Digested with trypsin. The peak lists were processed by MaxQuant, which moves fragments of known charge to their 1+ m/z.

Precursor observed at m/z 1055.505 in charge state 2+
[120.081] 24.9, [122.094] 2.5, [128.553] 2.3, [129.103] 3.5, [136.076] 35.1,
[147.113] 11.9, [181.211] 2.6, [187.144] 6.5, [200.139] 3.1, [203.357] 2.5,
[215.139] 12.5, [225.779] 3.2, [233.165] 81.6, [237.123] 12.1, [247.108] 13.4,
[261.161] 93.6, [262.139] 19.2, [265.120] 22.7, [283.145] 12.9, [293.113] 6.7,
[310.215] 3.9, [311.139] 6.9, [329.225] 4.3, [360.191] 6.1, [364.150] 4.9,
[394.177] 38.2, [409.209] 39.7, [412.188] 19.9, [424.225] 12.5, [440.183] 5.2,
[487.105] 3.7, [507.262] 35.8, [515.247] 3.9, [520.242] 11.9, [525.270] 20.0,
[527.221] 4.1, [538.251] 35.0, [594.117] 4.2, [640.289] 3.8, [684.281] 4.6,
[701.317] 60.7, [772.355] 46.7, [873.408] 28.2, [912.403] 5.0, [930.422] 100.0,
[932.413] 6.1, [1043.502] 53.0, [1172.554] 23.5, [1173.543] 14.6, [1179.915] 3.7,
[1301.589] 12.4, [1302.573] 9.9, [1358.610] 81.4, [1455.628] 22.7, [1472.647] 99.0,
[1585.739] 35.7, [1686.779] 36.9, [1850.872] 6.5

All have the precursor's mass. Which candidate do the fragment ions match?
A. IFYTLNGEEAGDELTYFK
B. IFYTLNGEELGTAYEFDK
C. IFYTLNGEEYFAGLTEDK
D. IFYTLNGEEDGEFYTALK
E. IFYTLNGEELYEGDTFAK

B. b and y ions matched to peaks: 11 for A, 18 for B, 12 for C, 11 for D and 12 for E.

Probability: 0.99
Peak labels:
- Imm-F, 120.081
- y1-18, 129.103
- Imm-Y, 136.076
- y1, 147.113
- internal TL-28, 187.144
- internal TL, 215.139
- a2, 233.165
- internal YT-28, 237.123
- internal YT-18, 247.108
- b2, 261.161
- y2, 262.139
- internal YT, 265.120
- internal FY-28, 283.145
- internal YE, 293.113
- internal FY, 311.139
- internal AYE, 364.150
- internal FYT-18, 394.177
- y3, 409.209
- internal FYT, 412.188
- b3, 424.225
- internal YEF, 440.183
- b4-18, 507.262
- y4-18, 520.242
- b4, 525.270
- y4, 538.251
- y5-17, 684.281
- y5, 701.317
- y6, 772.355
- y7, 873.408
- y8-18, 912.403
- y8, 930.422
- y9, 1043.502
- y10, 1172.554
- y11, 1301.589
- y12, 1358.610
- y13-17, 1455.628
- y13, 1472.647
- y14, 1585.739
- y15, 1686.779